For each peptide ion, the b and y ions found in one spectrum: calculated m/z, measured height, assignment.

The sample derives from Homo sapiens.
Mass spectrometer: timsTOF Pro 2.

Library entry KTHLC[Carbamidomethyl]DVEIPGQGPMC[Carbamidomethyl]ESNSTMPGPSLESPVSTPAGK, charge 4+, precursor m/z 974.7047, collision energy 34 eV
372.224 (rel. 68) (y4+)
378.716 (rel. 51) (y8++)
422.232 (rel. 95) (y9++)
548.776 (rel. 100) (b9++)
560.304 (rel. 47) (y6+)
635.338 (rel. 60) (y13++)
712.375 (rel. 81) (y15++)
718.354 (rel. 74) (b13++)
756.425 (rel. 6) (y8+)
777.895 (rel. 73) (y16++)
843.457 (rel. 76) (y9+)
854.419 (rel. 32) (b7+)
972.473 (rel. 42) (y20++)
972.500 (rel. 79) (y10+)
1085.584 (rel. 29) (y11+)
1096.546 (rel. 35) (b9+)
1172.616 (rel. 39) (y12+)
1237.034 (rel. 50) (b22++)
1250.620 (rel. 46) (b11+)
1259.567 (rel. 35) (y25++)
1423.743 (rel. 43) (y15+)

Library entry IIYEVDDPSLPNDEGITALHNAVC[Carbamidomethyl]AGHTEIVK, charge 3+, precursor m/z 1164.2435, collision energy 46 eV
390.239 (rel. 75) (b3+)
392.222 (rel. 51) (y7++)
519.281 (rel. 43) (b4+)
618.350 (rel. 100) (b5+)
718.359 (rel. 74) (y13++)
726.414 (rel. 28) (y6+)
733.377 (rel. 37) (b6+)
774.901 (rel. 53) (y14++)
810.420 (rel. 11) (y15++)
848.404 (rel. 51) (b7+)
854.473 (rel. 32) (y8+)
945.456 (rel. 32) (b8+)
945.996 (rel. 48) (y18++)
1010.518 (rel. 44) (y19++)
1014.504 (rel. 45) (y9+)
1032.488 (rel. 34) (b9+)
1173.579 (rel. 52) (y22++)
1322.163 (rel. 52) (y25++)
1379.677 (rel. 42) (y26++)
1437.190 (rel. 55) (y27++)

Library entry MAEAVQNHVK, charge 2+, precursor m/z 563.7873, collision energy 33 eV
246.181 (rel. 37) (y2+)
332.127 (rel. 20) (b3+)
383.240 (rel. 76) (y3+)
403.165 (rel. 31) (b4+)
497.283 (rel. 76) (y4+)
502.233 (rel. 54) (b5+)
625.342 (rel. 100) (y5+)
724.410 (rel. 70) (y6+)
744.334 (rel. 23) (b7+)
795.447 (rel. 68) (y7+)
881.393 (rel. 32) (b8+)
924.490 (rel. 68) (y8+)
995.527 (rel. 59) (y9+)

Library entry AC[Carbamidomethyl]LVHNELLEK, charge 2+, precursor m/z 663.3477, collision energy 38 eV
276.155 (rel. 37) (y2+)
345.159 (rel. 42) (b3+)
389.239 (rel. 54) (y3+)
444.228 (rel. 46) (b4+)
502.324 (rel. 40) (y4+)
581.286 (rel. 55) (b5+)
631.366 (rel. 66) (y5+)
695.329 (rel. 38) (b6+)
745.409 (rel. 27) (y6+)
824.372 (rel. 100) (b7+)
882.468 (rel. 47) (y7+)
937.456 (rel. 60) (b8+)
981.536 (rel. 41) (y8+)
1050.540 (rel. 25) (b9+)
1094.620 (rel. 30) (y9+)
1179.583 (rel. 29) (b10+)
1254.651 (rel. 37) (y10+)

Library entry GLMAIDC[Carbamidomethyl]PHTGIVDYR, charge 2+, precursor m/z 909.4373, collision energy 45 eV
302.153 (rel. 65) (b3+)
338.182 (rel. 72) (y2+)
373.190 (rel. 100) (b4+)
453.209 (rel. 94) (y3+)
486.274 (rel. 36) (b5+)
552.278 (rel. 88) (y4+)
601.301 (rel. 25) (b6+)
665.362 (rel. 41) (y5+)
722.383 (rel. 64) (y6+)
761.332 (rel. 68) (b7+)
823.431 (rel. 64) (y7+)
960.490 (rel. 37) (y8+)
995.444 (rel. 34) (b9+)
1057.542 (rel. 51) (y9+)
1096.491 (rel. 29) (b10+)
1217.573 (rel. 59) (y10+)
1266.597 (rel. 35) (b12+)
1332.600 (rel. 25) (y11+)
1365.665 (rel. 20) (b13+)
1647.762 (rel. 31) (y14+)

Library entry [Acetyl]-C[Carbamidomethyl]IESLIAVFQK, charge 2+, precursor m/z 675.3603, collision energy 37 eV
203.048 (rel. 83) (b1+)
316.133 (rel. 75) (b2+)
422.240 (rel. 67) (y3+)
445.175 (rel. 71) (b3+)
521.308 (rel. 35) (y4+)
532.207 (rel. 71) (b4+)
592.345 (rel. 30) (y5+)
705.429 (rel. 90) (y6+)
758.375 (rel. 50) (b6+)
818.513 (rel. 78) (y7+)
905.545 (rel. 70) (y8+)
1034.588 (rel. 45) (y9+)
1147.672 (rel. 100) (y10+)

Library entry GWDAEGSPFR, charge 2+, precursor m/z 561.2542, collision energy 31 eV
244.108 (rel. 55) (b2+)
322.187 (rel. 99) (y2+)
359.135 (rel. 47) (b3+)
506.272 (rel. 46) (y4+)
563.294 (rel. 77) (y5+)
692.336 (rel. 81) (y6+)
763.373 (rel. 54) (y7+)
878.400 (rel. 100) (y8+)
1064.480 (rel. 35) (y9+)

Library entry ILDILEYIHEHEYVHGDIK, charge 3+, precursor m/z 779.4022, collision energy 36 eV
342.202 (rel. 55) (b3+)
432.245 (rel. 42) (y4+)
455.286 (rel. 31) (b4+)
549.272 (rel. 42) (y9++)
568.370 (rel. 48) (b5+)
569.304 (rel. 34) (y5+)
613.794 (rel. 43) (y10++)
668.373 (rel. 39) (y6+)
820.397 (rel. 46) (y13++)
831.436 (rel. 25) (y7+)
860.476 (rel. 10) (b7+)
884.918 (rel. 35) (y14++)
941.460 (rel. 100) (y15++)
960.479 (rel. 35) (y8+)
998.002 (rel. 62) (y16++)
1055.516 (rel. 44) (y17++)
1097.537 (rel. 27) (y9+)
1112.058 (rel. 50) (y18++)

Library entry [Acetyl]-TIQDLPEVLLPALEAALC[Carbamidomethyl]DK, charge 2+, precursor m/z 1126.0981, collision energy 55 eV
613.319 (rel. 62) (b5+)
839.415 (rel. 81) (b7+)
919.455 (rel. 70) (y8+)
938.483 (rel. 100) (b8+)
1051.567 (rel. 6) (b9+)
1200.629 (rel. 43) (y11+)
1313.713 (rel. 57) (y12+)